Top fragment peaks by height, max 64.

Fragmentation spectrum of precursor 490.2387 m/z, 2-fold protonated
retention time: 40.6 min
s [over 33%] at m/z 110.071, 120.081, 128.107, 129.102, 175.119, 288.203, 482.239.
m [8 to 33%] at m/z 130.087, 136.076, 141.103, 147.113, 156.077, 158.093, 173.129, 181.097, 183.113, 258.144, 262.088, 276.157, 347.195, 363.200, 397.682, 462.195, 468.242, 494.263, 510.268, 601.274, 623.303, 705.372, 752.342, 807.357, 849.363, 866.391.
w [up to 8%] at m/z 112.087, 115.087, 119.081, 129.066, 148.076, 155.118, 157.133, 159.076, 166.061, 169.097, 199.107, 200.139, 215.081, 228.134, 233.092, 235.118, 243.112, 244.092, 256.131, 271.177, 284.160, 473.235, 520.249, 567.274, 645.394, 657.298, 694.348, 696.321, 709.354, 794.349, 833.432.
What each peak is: 147.113 y1 +K; 276.157 y2 +E; 347.195 y3 +A; 494.263 y4 +F; 623.303 y5 +E; 752.342 y6 +E; 866.391 y7 +N; 228.134 b2 +IN; 129.102 y1-H2O; 130.087 y1-NH3; 258.144 y2-H2O; 849.363 y7-NH3; 200.139 a2; 120.081 immonium F
Sequence: INEEFAEK - very strong
Chemical formula: C43H66N10O16
Monoisotopic mass: 978.4658 Da
Backbone bonds with an ion: 7 of 7
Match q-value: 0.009
Precursor neutral mass: 978.463 Da
Residues whose order the peaks leave open: none

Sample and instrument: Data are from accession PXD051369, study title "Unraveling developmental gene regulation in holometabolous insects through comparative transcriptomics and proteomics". Material from Bombyx mori was analysed. Conditions of this sample: material: whole animal; time: egg, freshly laid (white); stage: egg. The digesting enzyme was trypsin. Instrument: Orbitrap Exploris 480 (fragmentation by HCD).